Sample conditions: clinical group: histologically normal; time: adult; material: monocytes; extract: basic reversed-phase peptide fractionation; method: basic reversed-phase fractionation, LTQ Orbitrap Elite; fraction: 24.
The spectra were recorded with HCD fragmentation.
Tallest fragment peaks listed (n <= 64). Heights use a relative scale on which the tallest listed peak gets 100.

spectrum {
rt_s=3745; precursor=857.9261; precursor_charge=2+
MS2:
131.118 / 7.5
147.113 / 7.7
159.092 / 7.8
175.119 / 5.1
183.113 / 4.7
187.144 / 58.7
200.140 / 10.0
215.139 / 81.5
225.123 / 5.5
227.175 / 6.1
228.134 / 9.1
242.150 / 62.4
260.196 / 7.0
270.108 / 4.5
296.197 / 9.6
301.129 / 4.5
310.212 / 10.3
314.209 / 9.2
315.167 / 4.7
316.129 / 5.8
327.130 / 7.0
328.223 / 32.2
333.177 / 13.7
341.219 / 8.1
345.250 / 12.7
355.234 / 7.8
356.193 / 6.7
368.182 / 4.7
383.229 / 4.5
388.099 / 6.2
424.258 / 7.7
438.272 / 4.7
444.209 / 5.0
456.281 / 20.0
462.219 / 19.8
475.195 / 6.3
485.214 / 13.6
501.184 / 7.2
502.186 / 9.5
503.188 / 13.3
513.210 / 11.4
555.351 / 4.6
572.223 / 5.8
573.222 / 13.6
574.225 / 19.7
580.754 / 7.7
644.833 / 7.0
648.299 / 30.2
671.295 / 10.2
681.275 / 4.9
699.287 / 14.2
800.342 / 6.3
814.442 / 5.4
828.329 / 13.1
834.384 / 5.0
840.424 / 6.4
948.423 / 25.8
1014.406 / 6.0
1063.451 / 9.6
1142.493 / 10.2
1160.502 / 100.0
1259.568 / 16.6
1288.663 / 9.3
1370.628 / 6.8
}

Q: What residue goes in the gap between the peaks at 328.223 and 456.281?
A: Peak-to-peak difference 128.058; matches glutamine (Q), residue mass 128.059.

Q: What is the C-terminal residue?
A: That is lysine (K).

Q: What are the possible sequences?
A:
1. TLLQVPDGGWWEGEK - confident

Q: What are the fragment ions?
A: 147.113: y1 | 159.092: Imm-W | 187.144: a2 | 200.140: int. QV-CO | 215.139: b2 | 227.175: int. LL | 228.134: int. QV | 242.150: int. LQ | 270.108: int. PDG | 301.129: int. GGW | 310.212: b3-H2O | 315.167: y3-H2O | 316.129: int. WE | 327.130: int. PDGG | 328.223: b3 | 333.177: y3 | 341.219: int. LQV | 355.234: int. LLQ | 438.272: b4-H2O | 444.209: y4-H2O | 456.281: b4 | 462.219: y4 | 513.210: int. PDGGW | 555.351: b5 | 580.754: y10(2+) | 648.299: y5 | 699.287: int. PDGGWW | 834.384: y6 | 948.423: y8 | 1063.451: y9 | 1142.493: y10-H2O | 1160.502: y10 | 1259.568: y11

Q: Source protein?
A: Growth arrest-specific protein 7 (GAS7, O60861), residues 30 to 44.

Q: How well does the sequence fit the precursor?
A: Error in ppm: +0.8 (calculated m/z 857.9254).

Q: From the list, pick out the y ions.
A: y1, y3, y4, y5, y6, y8, y9, y10 and y11.

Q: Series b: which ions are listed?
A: b2, b3, b4 and b5.